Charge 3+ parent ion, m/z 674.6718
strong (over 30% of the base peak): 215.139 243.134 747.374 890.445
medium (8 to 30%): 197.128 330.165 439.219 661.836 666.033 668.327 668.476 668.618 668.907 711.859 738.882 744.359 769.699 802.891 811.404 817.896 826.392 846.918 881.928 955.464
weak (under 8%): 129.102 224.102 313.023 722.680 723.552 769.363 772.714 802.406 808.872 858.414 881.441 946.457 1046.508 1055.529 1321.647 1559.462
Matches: {"LESAQATFQAHRDKYEK": "probable"}
PTMs: none
Chemical formula: C88H136N26O29
Calculated mass: 2020.9967 Da
Intensity explained: 64%
Cleavages seen: 7 of 16
Organism: Homo sapiens
Assignments: y15^2+ = 890.445 | a2 = 215.139 | b2 = 243.134 | y12^2+ = 747.374 | y3 = 439.219 | y13-NH3^2+ = 802.891 | y15-NH3^2+ = 881.928 | y11^2+ = 711.859 | y14^2+ = 846.918 | b12-H2O^2+ = 661.836 | b3 = 330.165 | y13^2+ = 811.404 | y15-H2O^2+ = 881.441 | y10 = 1321.647 | y13-H2O^2+ = 802.406 | y16-NH3^2+ = 946.457 | y1-H2O = 129.102

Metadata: The sample was obtained from Homo sapiens. Proteins were digested with trypsin. Fragmentation type: HCD.